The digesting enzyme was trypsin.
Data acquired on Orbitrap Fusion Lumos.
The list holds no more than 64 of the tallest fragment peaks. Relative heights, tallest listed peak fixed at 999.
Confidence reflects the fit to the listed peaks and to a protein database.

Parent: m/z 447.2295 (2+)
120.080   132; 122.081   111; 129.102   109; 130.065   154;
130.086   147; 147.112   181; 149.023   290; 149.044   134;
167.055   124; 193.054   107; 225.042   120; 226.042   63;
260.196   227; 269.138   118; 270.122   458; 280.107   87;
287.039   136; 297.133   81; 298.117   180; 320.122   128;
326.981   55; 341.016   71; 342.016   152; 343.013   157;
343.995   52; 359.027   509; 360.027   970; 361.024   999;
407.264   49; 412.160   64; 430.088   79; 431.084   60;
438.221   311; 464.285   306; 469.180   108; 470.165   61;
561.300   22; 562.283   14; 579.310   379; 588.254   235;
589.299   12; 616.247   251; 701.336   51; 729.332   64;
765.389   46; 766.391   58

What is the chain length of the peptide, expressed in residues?
Length: 7 residues.

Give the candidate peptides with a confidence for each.
QWDGFLK
Chance of being right: 0.99

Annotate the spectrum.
{"120.080": "imm(F)", "129.102": "y1-18", "130.086": "y1-17", "147.112": "y1", "260.196": "y2", "297.133": "b2-18", "298.117": "b2-17", "320.122": "DGF internal", "407.264": "y3", "412.160": "b3-18", "438.221": "prec-18(2+)", "464.285": "y4", "469.180": "b4-18", "470.165": "b4-17", "561.300": "y5-18", "562.283": "y5-17", "579.310": "y5", "616.247": "b5-18", "729.332": "b6-18", "765.389": "y6"}

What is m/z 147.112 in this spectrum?
m/z 147.112 is identified as y1, representing the last residue (K), charge 1+.

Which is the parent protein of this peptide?
Lysophosphatidic acid acyltransferase (SS50377_11073, V6LYG1), residues 349 to 355.

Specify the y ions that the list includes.
y1, y2, y3, y4, y5 and y6.

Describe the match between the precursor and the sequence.
The theoretical value, m/z 447.2294, yields a relative error of +0.2 ppm.